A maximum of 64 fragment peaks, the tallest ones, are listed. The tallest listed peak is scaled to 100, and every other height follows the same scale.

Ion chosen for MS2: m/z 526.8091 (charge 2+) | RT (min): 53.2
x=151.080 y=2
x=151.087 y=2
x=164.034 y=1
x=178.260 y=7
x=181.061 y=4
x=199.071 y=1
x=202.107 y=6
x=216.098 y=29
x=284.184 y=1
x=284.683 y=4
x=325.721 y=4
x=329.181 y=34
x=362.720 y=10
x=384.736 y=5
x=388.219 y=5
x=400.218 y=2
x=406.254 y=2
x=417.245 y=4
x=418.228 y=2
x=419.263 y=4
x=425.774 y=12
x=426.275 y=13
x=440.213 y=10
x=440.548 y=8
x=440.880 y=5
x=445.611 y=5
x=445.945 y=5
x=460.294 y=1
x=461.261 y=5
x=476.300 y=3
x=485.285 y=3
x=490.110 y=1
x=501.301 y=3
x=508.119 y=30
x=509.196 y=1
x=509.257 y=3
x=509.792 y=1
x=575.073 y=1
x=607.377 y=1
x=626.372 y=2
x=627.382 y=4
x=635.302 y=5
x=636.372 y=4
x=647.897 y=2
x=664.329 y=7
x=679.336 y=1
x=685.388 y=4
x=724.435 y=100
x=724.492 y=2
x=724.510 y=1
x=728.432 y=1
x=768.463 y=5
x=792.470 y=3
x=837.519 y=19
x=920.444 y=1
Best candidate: SQLPPLREI
Confidence in the match: secure
Modifications: none | Error: +1.0 ppm | Explained intensity: 55% | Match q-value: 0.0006 | Protein: Endoplasmic reticulum membrane sensor NFE2L1 (NFE2L1, Q14494) | Residues: 34-42
Identified fragments: y6 at 724.435; b3 at 329.181; b2 at 216.098; y7 at 837.519; y6^2+ at 362.720; b8^2+ at 461.261; y3 at 417.245; y5 at 627.382; b6 at 636.372; y7^2+ at 419.263; b7 at 792.470; y3-NH3 at 400.218; b2-NH3 at 199.071

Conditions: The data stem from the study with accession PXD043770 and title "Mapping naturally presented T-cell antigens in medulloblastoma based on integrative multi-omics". The sample originates from Homo sapiens. The workflow contained no protease digestion step. MS instrument: Orbitrap Fusion Lumos | fragmentation: CID.